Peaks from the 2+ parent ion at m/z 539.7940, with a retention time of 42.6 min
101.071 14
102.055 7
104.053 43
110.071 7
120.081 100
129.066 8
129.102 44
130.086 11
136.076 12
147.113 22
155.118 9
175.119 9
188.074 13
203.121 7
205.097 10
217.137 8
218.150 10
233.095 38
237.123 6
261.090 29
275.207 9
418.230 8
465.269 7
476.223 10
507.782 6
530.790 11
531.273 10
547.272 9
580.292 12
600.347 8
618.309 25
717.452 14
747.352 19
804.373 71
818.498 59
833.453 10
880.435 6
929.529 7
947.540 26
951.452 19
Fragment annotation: 147.11 y1 | 275.21 y2 | 717.45 y6 | 818.50 y7 | 947.54 y8 | 261.09 b2 | 804.37 b7 | 129.10 y1-H2O | 130.09 y1-NH3 | 929.53 y8-H2O | 465.27 y8-H2O^2 | 233.10 a2 | 530.79 precursor-H2O^2 | 102.06 immonium E | 104.05 immonium M
Proposed peptides:
* METSELLKK, probability 75%
* METSEILKK, probability 25%
The I/L forms fit the peaks equally well.
Looks chimeric with: GAFGEAEAEAK/2 at m/z 540.25, with 129.07 b2 | 218.15 y2 | 418.23 y4 | 547.27 y5 | 618.31 y6 | 747.35 y7

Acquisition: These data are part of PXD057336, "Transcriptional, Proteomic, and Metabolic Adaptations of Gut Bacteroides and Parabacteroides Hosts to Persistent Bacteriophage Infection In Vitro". Proteins were digested with trypsin. Acquisition details: instrument Orbitrap Exploris 480, fragmentation HCD.